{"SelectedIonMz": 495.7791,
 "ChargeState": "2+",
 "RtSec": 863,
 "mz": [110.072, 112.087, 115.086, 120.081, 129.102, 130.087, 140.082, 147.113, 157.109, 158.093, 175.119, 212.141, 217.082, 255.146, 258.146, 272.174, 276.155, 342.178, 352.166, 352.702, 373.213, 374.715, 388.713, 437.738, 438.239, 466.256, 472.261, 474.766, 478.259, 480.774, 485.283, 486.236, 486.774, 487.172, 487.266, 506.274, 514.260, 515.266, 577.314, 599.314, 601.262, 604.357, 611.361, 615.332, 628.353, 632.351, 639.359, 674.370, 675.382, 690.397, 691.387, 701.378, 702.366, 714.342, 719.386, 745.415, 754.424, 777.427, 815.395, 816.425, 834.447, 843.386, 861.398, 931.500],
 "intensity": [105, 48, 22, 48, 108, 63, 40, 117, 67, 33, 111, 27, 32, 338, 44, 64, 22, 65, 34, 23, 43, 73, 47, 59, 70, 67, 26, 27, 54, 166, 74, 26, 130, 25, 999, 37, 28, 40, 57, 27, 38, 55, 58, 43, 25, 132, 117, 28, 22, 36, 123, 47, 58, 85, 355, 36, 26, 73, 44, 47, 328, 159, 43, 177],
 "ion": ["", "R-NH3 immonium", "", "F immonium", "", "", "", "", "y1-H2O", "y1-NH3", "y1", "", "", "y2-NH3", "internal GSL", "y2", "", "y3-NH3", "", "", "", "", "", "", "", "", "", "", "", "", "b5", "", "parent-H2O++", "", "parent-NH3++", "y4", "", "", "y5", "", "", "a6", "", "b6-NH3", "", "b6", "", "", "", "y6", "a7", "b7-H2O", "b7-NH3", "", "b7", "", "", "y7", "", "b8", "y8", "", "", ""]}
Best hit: RGSLAFSPR
Probability: 0.99
Not ruled out: none
PTMs: none
Calculated mass: 989.5407 Da
Intensity explained: 61%
Bond coverage: 8 of 8
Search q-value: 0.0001
From protein: Large ribosomal subunit protein uL3 (rpl3, Q6LX10)
Location: 10-18
Observed mass: 989.544 Da
Order not fixed by the main ion series: none

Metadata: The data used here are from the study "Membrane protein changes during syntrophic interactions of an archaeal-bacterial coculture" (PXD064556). Species in the dataset: Nitratidesulfovibrio vulgaris str. Hildenborough and Methanococcus maripaludis S2. Sample conditions: treatment: monoculture; material: whole cells; medium: CCMA medium, anaerobic, 37 °C; time: stationary phase. Digestion: trypsin. The fragmentation method was HCD, and the measurements were made on Orbitrap Exploris 480.